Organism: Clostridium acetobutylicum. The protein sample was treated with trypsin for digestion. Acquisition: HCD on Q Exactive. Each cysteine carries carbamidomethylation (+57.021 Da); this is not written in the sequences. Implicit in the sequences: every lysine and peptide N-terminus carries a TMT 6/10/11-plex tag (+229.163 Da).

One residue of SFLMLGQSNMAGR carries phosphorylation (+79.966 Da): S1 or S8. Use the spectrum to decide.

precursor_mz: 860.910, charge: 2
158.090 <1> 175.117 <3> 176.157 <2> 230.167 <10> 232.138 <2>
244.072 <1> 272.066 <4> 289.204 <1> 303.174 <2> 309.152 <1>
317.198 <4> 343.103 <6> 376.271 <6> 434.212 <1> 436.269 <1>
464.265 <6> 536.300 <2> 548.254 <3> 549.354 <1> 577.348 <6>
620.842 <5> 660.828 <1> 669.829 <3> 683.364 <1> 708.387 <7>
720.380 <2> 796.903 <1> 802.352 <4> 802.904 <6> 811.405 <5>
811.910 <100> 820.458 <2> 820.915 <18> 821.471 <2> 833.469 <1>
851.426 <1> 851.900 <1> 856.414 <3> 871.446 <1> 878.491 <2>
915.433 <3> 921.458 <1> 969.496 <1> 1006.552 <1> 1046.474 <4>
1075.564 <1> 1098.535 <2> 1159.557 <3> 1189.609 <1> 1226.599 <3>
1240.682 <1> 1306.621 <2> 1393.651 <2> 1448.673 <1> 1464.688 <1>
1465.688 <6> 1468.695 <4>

The site turns out to be S8: SFLMLGQS[+79.9663]NMAGR. Putting the modification on S8 matches b2 at 464.265, b3 at 577.348 and b4 at 708.387; putting it on S1 does not.

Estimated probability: 99%
Labelled peaks:
- 158.090: y1-17
- 175.117: y1
- 230.167: intact tag
- 232.138: y2
- 289.204: a1
- 303.174: y3
- 317.198: b1
- 434.212: y4
- 436.269: a2
- 464.265: b2
- 548.254: y5
- 549.354: a3
- 577.348: b3
- 708.387: b4
- 802.352: y8-98
- 811.910: p-98^2
- 821.471: b5
- 851.900: p-18^2
- 878.491: b6
- 915.433: y9-98
- 1006.552: b7
- 1046.474: y10-98
- 1075.564: b8-98
- 1159.557: y11-98
- 1189.609: b9-98
- 1306.621: y12-98